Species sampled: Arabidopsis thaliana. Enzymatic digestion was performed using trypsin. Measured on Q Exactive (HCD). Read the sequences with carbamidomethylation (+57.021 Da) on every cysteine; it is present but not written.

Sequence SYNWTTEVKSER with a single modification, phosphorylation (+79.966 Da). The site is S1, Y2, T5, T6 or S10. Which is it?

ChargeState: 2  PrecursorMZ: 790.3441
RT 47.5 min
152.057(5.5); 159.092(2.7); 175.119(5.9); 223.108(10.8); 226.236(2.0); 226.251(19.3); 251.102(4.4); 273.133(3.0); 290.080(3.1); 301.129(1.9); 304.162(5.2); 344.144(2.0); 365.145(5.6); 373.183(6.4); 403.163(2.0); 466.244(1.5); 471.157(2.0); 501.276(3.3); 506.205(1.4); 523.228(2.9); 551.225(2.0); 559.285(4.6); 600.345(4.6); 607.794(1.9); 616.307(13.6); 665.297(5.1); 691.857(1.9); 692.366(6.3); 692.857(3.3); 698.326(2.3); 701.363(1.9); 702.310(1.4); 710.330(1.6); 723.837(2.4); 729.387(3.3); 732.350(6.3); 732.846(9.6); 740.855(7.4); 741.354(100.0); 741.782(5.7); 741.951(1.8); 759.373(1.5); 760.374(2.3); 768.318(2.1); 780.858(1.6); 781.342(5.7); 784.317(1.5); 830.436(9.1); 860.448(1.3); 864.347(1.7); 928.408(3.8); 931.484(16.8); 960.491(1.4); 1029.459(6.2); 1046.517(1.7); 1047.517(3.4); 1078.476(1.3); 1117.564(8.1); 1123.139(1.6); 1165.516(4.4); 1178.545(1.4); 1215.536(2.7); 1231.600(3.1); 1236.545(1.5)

site: S10 | peptide: SYNWTTEVKS[Phospho]ER. The site that agrees with y3 at 471.157 and y5 at 698.326 is S10 and not T6. Supporting ion data: y3 at 471.157, y5 at 698.326 and y7 at 928.408. Fit: S10, not T5. Ion(s) b3 at 365.145, y10 2+ at 665.297 and y8 at 1029.459: match for S10, no match for Y2.

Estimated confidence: 99%
Interpreted peaks: imm(W) 159.092, y1 175.119, a2 223.108, b2 251.102, int NW-CO 273.133, int NW 301.129, y2 304.162, b3 365.145, y3-H3PO4 373.183, y8-H3PO4 2+ 466.244, y3 471.157, y4-H3PO4 501.276, a4 523.228, b4 551.225, y9-H3PO4 2+ 559.285, y5-H3PO4 600.345, y10-H3PO4 2+ 616.307, y10 2+ 665.297, y5 698.326, y6-H3PO4 729.387, prec-H3PO4 2+ 741.354, prec-H2O 2+ 781.342, y7-H3PO4 830.436, b7-H2O 864.347, y7 928.408, y8-H3PO4 931.484, y8 1029.459, y9-H3PO4 1117.564, b10-H3PO4 1178.545, y9 1215.536, y10-H3PO4 1231.600